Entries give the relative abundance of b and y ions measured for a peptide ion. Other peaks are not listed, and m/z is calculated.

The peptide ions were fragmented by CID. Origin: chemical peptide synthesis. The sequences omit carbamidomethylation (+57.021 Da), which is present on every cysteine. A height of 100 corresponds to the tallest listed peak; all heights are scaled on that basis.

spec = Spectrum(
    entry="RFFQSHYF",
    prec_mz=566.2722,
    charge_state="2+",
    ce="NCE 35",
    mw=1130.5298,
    mz_values=[329.150, 402.201, 451.245, 466.208, 483.733, 553.241, 579.304, 666.336, 803.395, 966.458, 975.436],
    intensity_values=[27, 100, 3, 6, 98, 5, 10, 16, 72, 2, 1],
    label=["y2", "b6²⁺", "b3", "y3", "b7²⁺", "y4", "b4", "b5", "b6", "b7", "y7"]
)

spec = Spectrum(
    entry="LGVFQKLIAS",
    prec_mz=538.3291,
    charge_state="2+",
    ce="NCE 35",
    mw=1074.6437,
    mz_values=[171.113, 177.087, 270.181, 290.171, 337.205, 393.747, 403.255, 403.742, 417.250, 450.289, 453.276, 481.787, 485.808, 531.350, 545.308, 659.409, 673.403, 786.487, 806.477, 899.571, 905.545, 962.567, 970.608],
    intensity_values=[2, 17, 12, 3, 1, 4, 5, 11, 9, 17, 14, 7, 67, 10, 25, 21, 7, 28, 39, 100, 4, 4, 11],
    label=["b2", "y2", "b3", "y3", "b6²⁺", "b7²⁺", "y4", "y7²⁺", "b4", "b8²⁺", "y8²⁺", "y9²⁺", "b9²⁺", "y5", "b5", "y6", "b6", "b7", "y7", "b8", "y8", "y9", "b9"]
)

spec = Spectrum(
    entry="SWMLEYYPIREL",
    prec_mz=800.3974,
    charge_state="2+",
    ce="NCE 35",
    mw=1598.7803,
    mz_values=[405.159, 417.246, 518.243, 530.330, 541.779, 598.322, 627.382, 647.286, 663.842, 670.329, 734.850, 756.881, 790.446, 810.349, 953.509, 973.412, 1070.465, 1082.552, 1183.549, 1195.636, 1339.650],
    intensity_values=[7, 17, 5, 3, 1, 13, 100, 19, 1, 7, 24, 5, 28, 16, 39, 72, 2, 17, 14, 12, 7],
    label=["b3", "y3", "b4", "y4", "y8²⁺", "y9²⁺", "y5", "b5", "y10²⁺", "b10²⁺", "b11²⁺", "y11²⁺", "y6", "b6", "y7", "b7", "b8", "y8", "b9", "y9", "b10"]
)